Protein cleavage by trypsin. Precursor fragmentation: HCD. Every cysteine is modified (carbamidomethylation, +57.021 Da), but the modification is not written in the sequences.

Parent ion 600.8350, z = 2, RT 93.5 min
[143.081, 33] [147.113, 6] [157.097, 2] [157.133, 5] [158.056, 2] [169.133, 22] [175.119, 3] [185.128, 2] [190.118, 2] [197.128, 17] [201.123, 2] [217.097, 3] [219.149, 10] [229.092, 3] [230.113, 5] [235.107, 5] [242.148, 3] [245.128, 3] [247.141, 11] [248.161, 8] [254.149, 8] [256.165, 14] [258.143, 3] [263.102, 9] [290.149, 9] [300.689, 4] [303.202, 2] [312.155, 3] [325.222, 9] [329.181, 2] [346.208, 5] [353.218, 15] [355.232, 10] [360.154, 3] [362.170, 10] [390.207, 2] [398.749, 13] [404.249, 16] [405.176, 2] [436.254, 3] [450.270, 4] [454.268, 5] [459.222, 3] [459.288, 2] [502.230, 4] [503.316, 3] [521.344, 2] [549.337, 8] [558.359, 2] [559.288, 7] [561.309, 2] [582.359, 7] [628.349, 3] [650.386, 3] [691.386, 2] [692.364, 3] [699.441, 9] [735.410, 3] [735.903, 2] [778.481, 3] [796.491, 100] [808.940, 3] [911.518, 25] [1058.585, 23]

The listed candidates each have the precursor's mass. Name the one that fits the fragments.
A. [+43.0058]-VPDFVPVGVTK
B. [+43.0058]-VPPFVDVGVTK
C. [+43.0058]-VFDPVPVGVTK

Candidate C, [+43.0058]-VFDPVPVGVTK. Matched fragment ions of the b and y series: 9 for A, 6 for B and 14 for C.

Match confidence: very high, 99%
Ion assignments:
  147.11 y1
  248.16 y2
  404.25 y4
  503.32 y5
  300.69 y6^2
  699.44 y7
  796.49 y8
  398.75 y8^2
  911.52 y9
  1058.59 y10
  143.08 b1
  290.15 b2
  405.18 b3
  502.23 b4
  582.36 y6-H2O
  778.48 y8-H2O
  157.10 int. VG
  169.13 int. PV-CO
  197.13 int. PV
  201.12 int. VT
  235.11 int. FD-CO
  254.15 int. PVG
  256.17 int. VGV
  258.14 int. GVT
  263.10 int. FD
  312.16 int. DPV
  353.22 int. VPVG
  360.15 int. FDP
  450.27 int. PVPVG
  454.27 int. PVGVT
  459.22 int. FDPV
  549.34 int. PVPVGV